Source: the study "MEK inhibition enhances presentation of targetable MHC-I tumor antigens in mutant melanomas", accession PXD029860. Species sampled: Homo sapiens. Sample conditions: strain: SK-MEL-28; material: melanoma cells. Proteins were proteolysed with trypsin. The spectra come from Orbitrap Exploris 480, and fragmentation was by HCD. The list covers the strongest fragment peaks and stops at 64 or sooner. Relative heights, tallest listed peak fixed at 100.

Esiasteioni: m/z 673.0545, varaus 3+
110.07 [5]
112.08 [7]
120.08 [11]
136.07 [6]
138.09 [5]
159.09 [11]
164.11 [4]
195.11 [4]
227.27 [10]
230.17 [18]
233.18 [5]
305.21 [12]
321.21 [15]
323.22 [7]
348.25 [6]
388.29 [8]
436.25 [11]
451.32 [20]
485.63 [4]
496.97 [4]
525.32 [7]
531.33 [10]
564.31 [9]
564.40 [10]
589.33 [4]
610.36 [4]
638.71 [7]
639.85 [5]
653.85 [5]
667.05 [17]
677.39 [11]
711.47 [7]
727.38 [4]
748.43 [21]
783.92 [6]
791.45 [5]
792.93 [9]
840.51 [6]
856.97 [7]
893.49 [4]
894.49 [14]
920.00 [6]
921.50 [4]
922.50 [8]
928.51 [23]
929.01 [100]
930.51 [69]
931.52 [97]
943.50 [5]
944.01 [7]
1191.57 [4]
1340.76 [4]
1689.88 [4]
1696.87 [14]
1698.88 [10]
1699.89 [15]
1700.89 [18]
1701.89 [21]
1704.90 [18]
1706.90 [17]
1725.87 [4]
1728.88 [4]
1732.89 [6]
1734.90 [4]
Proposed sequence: [TMTpro]-MQIAWSREFLK[TMTpro]
Probability correct: 0.99
Next best: nothing close
Calculated monoisotopic mass: 2016.1476 Da | Precursor error: -2.9 ppm | Explained intensity: 22% | Bond coverage: 8 of 10 | Organism: Homo sapiens
Explained peaks:
120.08: imm(F)
159.09: imm(W)
305.21: tag ion
436.25: b1
451.32: y1
564.31: b2
564.40: y2
589.33: b7²⁺
653.85: b8²⁺
667.05: precursor-H2O³⁺
677.39: b3
711.47: y3
727.38: b9²⁺
748.43: b4
783.92: b10²⁺
791.45: y10²⁺
840.51: y4
1340.76: y8